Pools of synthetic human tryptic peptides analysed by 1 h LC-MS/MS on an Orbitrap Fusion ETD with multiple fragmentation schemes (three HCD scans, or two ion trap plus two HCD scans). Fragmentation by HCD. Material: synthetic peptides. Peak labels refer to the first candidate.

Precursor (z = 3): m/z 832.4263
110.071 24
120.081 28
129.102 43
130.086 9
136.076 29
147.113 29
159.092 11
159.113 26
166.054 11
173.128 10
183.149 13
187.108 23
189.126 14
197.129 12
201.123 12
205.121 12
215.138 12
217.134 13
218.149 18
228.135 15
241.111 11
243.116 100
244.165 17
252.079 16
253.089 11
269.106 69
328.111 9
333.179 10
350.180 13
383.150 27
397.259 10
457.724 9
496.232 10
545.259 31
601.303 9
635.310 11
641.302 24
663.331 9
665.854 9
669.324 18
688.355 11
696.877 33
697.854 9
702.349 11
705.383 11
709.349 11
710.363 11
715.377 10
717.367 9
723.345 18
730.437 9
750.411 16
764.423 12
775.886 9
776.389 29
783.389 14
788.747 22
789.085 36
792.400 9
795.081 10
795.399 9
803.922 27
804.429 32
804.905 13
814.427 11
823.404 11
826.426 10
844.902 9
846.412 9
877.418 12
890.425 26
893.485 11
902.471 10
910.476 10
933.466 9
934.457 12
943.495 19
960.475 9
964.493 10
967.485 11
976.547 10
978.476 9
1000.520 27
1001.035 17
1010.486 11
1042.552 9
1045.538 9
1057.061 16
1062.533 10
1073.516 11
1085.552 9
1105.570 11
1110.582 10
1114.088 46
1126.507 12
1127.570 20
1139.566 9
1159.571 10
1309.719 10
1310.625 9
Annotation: 147.113: y1 | 218.149: y2 | 333.179: y3 | 545.259: y5 | 890.425: y8 | 750.411: y14 2+ | 943.495: y18 2+ | 1000.520: y19 2+ | 1057.061: y20 2+ | 1114.088: y21 2+ | 788.747: y22 3+ | 269.106: b2 | 383.150: b3 | 496.232: b4 | 902.471: b17 2+ | 1139.566: b21 2+ | 129.102: y1-H2O | 130.086: y1-NH3 | 201.123: y2-NH3 | 1085.552: y10-NH3 | 1105.570: y21-NH3 2+ | 688.355: b13-H2O 2+ | 893.485: b17-H2O 2+ | 967.485: b18-NH3 2+ | 241.111: a2 | 826.426: parent-H2O 3+ | 328.111: PDD internal | 110.071: immonium H | 120.081: immonium F | 789.085: y22 3+ iso1
Proposed peptides:
1. MHNLNSALDALRGVLPTFPDDAK (almost certain)
Modifications: none
Elemental formula: C109H175N31O34S
Mass error: -2.7 ppm
Intensity explained: 38%
Backbone bonds with an ion: 12 of 22
Measured neutral mass: 2494.257 Da
Residues whose order the peaks leave open: S6-D9, A10-L15, P16-T17, P19-D20